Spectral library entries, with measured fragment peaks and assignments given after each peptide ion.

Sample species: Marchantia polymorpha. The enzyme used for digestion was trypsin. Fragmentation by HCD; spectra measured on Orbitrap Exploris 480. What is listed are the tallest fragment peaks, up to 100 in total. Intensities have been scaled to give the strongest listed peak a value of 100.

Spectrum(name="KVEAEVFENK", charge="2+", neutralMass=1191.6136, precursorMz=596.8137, m_z=[120.080,129.095,129.102,130.086,136.075,143.081,147.112,157.097,161.092,171.076,171.112,173.091,175.119,183.113,183.149,185.092,185.165,189.087,195.113,200.175,201.087,201.123,209.092,210.160,211.144,213.123,226.082,226.118,228.171,229.118,244.128,245.076,247.143,249.123,261.155,277.118,284.160,300.155,302.171,310.114,311.207,312.119,330.129,337.150,339.202,340.186,355.161,357.213,360.103,360.670,372.187,373.169,376.129,376.187,390.198,391.162,411.187,429.196,473.186,520.238,528.265,537.264,540.267,552.238,557.292,558.253,571.317,576.264,588.299,623.280,628.366,636.332,643.352,656.335,670.388,705.308,717.353,720.332,765.376,771.362,803.431,807.446,816.419,835.359,836.413,886.440,900.409,932.472,947.448,948.437,958.458,964.407,965.457,1015.430,1028.505,1041.495,1046.512,1047.501,1064.523,1079.428], abundance=[14.4,2.5,100.0,7.0,2.6,1.8,10.6,2.1,2.4,1.9,2.3,2.4,5.5,4.4,17.2,2.2,2.7,2.8,2.2,3.3,4.3,9.4,2.3,3.6,3.8,4.0,2.1,8.3,5.2,15.5,7.5,5.3,2.0,1.9,22.6,4.1,4.0,5.3,2.0,1.8,2.5,3.1,7.2,2.1,2.7,2.3,2.0,3.5,4.0,8.4,7.6,1.8,2.3,2.4,8.4,1.9,2.8,8.4,2.5,1.8,2.1,12.5,2.3,2.6,4.9,1.9,2.2,3.0,3.9,3.1,2.7,6.4,2.1,20.5,1.9,3.0,6.4,20.6,5.4,3.9,4.9,2.1,2.8,3.7,9.3,2.3,2.8,4.2,3.8,3.3,2.0,3.3,24.8,2.6,2.2,1.8,1.9,2.7,13.5,3.4], annotation=["imm(F)","","y1-H2O","y1-NH3","","","y1","","","","","","","","","","","","","a2","","","","b2-H2O","b2-NH3","","","","b2","","y2-NH3","","","","y2","","","int(VEA)","","","","int(EAE-H2O)","int(EAE)","","b3-H2O","b3-NH3","","b3","","","y3-H2O","y3-NH3","","int(EVF)","y3","int(FEN)","","int(VEAE)","","y4-NH3","","y4","b5-NH3","","b5","","","","p-NH3++","","","y5","","","","","","","y6","","b7","","","","y7","","","b8","y8-H2O","y8-NH3","","","y8","","b9-H2O","","b9","y9-NH3","y9",""])
Estimated probability: 99%

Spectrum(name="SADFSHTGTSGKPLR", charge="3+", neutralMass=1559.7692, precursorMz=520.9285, m_z=[120.081,126.055,129.102,130.086,131.081,136.075,141.065,141.102,143.081,143.118,147.112,158.092,159.076,159.113,161.092,169.060,169.097,171.076,171.149,175.119,183.149,186.124,187.071,189.086,193.131,195.112,197.103,199.144,201.123,208.071,225.098,235.107,239.113,254.149,263.102,272.160,274.103,282.144,284.124,300.155,310.139,322.161,326.144,337.690,362.676,370.687,371.189,385.255,386.216,431.235,438.197,448.239,458.764,459.197,468.239,485.247,487.193,491.917,499.735,518.288,527.293,530.235,546.262,561.803,570.370,570.808,577.318,583.282,584.270,588.240,600.310,626.289,635.339,643.315,644.845,657.401,674.371,680.333,683.845,692.851,701.856,710.334,722.357,723.342,728.372,737.374,737.875,740.367,741.370,754.385,758.451,771.424,797.365,815.471,842.461,854.384,856.399,898.508,916.519,1053.579], abundance=[5.3,2.7,14.6,1.9,44.9,1.6,2.7,3.4,3.1,1.4,3.0,1.5,20.0,2.7,3.6,9.2,2.8,2.2,4.1,11.5,1.5,2.6,28.2,2.4,1.4,1.7,1.5,5.3,1.8,1.5,7.2,6.1,2.1,6.9,2.0,2.6,8.9,1.4,2.0,3.4,2.0,16.9,1.4,9.1,1.6,89.0,100.0,15.5,8.9,11.5,1.6,1.6,2.6,2.1,2.1,2.4,1.8,1.7,1.6,7.0,9.9,1.4,6.6,4.8,4.1,9.7,4.6,1.8,2.0,1.7,1.4,1.4,2.4,47.6,3.8,5.4,8.7,1.6,1.7,6.3,16.8,1.6,1.8,4.3,1.7,3.4,4.1,57.3,65.6,1.9,2.9,6.7,1.6,16.8,3.2,6.8,1.9,2.1,20.5,2.5], annotation=["imm(F)","","","","a2","","b2-H2O","","","","","y1-NH3","b2","","","","","","","y1","","","","","y3++","","","","","","","","","","","","b3","","","","","","int(SHT)","","","","","y3","","","","","y9++","","y13+++","","int(DFSH)","y14+++","","y10-H2O++","y10++","","","y11-H2O++","y5","y11++","","","","","","","y12-H2O++","","","y6","","","","y13-H2O++","y13++","","","","y14-H2O++","y14++","y14++ isotope","","","","y7","","","y8","","","","y9-H2O","y9","y10"])
Estimated probability: 99%

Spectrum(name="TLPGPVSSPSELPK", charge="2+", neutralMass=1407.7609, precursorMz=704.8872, m_z=[120.081,127.086,129.054,129.102,130.086,131.070,131.118,136.075,142.122,147.112,149.081,155.081,169.133,183.113,185.092,187.144,197.128,204.137,205.096,213.086,215.138,226.154,228.133,229.118,230.149,233.091,237.123,244.165,247.108,248.160,249.160,251.102,252.132,254.149,265.118,279.097,293.113,299.138,314.133,323.207,327.134,329.149,346.175,347.158,351.201,357.248,359.192,364.186,376.150,376.675,377.203,392.180,394.159,396.155,397.137,408.139,438.235,442.160,449.203,459.186,477.196,505.191,509.237,520.784,525.197,527.249,540.265,543.206,549.295,583.271,588.228,597.820,601.283,606.238,655.292,670.375,707.287,734.334,752.345,757.407,769.305,797.403,809.362,835.383,838.395,844.439,853.392,923.481,943.507,951.476,998.446,1016.455,1040.558,1097.581,1179.515,1194.633,1276.530,1277.537,1294.544,1295.550], abundance=[2.4,5.3,2.4,11.1,4.6,5.2,3.9,100.0,2.3,10.2,3.3,16.3,13.9,4.6,3.0,21.6,6.8,2.6,2.4,12.7,5.7,5.3,3.1,38.2,3.4,5.4,4.7,20.7,2.7,20.4,4.0,47.9,3.1,3.4,7.0,17.4,4.5,6.3,5.0,8.8,3.6,2.4,7.4,4.2,7.8,3.2,9.2,25.3,14.6,2.5,7.7,4.8,3.1,2.7,3.3,2.4,2.6,5.4,2.3,3.2,8.8,21.6,2.8,19.9,4.7,5.7,25.5,3.1,2.9,2.6,6.3,33.5,2.4,12.2,6.0,13.9,2.2,6.9,81.6,9.8,2.2,2.1,3.7,6.2,4.0,39.9,35.8,2.4,9.1,8.3,5.8,31.4,9.2,17.6,6.6,11.3,2.1,2.2,9.0,11.8], annotation=["","","","y1-H2O","y1-NH3","","","","","y1","","","","","","a2","b2-H2O","","","","b2","y2-H2O","","","","","","y2","","","","","int(PGP)","int(GPV)","","","","","int(PSE)","","","","","","b4-H2O","y3","","","","","","","","","","","int(PGPVS)","","","","","","","y10++","","","","","y11++","","","y12++","","","","y6","","","","y7","","","","","","y8","","b10","y9","","","","y10","y11","","y12","","","",""])
Estimated probability: 99%